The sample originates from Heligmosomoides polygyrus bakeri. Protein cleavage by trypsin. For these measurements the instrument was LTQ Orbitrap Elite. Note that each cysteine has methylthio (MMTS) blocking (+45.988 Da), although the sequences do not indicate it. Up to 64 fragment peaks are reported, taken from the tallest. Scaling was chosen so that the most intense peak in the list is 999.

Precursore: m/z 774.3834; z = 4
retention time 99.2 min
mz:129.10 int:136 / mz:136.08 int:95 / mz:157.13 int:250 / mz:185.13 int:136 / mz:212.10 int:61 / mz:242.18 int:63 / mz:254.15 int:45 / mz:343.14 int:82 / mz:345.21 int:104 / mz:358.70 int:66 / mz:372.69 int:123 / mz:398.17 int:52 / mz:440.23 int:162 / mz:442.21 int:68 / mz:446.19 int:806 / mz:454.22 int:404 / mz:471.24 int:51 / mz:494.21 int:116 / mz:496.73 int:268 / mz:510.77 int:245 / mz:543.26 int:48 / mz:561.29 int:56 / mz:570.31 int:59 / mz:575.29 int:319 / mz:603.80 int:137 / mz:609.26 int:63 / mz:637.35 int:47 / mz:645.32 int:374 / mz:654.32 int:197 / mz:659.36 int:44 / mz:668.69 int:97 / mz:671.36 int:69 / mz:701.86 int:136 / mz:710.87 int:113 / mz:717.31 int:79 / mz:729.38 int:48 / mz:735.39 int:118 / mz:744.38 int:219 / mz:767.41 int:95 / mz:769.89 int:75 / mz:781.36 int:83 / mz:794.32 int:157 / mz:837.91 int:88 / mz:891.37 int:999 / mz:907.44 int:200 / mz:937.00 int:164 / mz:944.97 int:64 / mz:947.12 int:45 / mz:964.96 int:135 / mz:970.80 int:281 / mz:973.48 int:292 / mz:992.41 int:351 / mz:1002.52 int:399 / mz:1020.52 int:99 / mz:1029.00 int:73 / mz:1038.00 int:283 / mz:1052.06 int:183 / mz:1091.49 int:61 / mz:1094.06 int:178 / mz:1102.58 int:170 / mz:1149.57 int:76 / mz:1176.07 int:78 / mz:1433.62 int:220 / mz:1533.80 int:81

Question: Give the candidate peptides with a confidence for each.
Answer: ALADHHVYLEGTLLKPNMVTPGQDCPTK
Estimated probability: 99%
Alternative assignments: -

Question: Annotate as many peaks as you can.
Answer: y1-H2O (129.10) | Y immonium (136.08) | a2 (157.13) | b2 (185.13) | int(PN) (212.10) | int(PNM) (343.14) | y3 (345.21) | b7 2+ (372.69) | int(PGQD) (398.17) | int(PNMV) (442.21) | y8 2+ (446.19) | b8 2+ (454.22) | int(KPNM) (471.24) | y4 (494.21) | b9 2+ (510.77) | int(PNMVT) (543.26) | b10 2+ (575.29) | b11 2+ (603.80) | b6 (645.32) | b12 2+ (654.32) | b18 3+ (668.69) | b13-H2O 2+ (701.86) | b13 2+ (710.87) | y13 2+ (717.31) | b20 3+ (735.39) | b7 (744.38) | b14 2+ (767.41) | precursor-H2O 4+ (769.89) | y14 2+ (781.36) | y7 (794.32) | y15 2+ (837.91) | y8 (891.37) | b8 (907.44) | b17 2+ (937.00) | y17 2+ (944.97) | y25 3+ (947.12) | y18-NH3 2+ (964.96) | y26 3+ (970.80) | y18 2+ (973.48) | y9 (992.41) | b18 2+ (1002.52) | b9 (1020.52) | y19-H2O 2+ (1029.00) | y19 2+ (1038.00) | b19 2+ (1052.06) | y10 (1091.49) | b20-NH3 2+ (1094.06) | b20 2+ (1102.58) | b10 (1149.57) | y21 2+ (1176.07) | y13 (1433.62) | b14 (1533.80)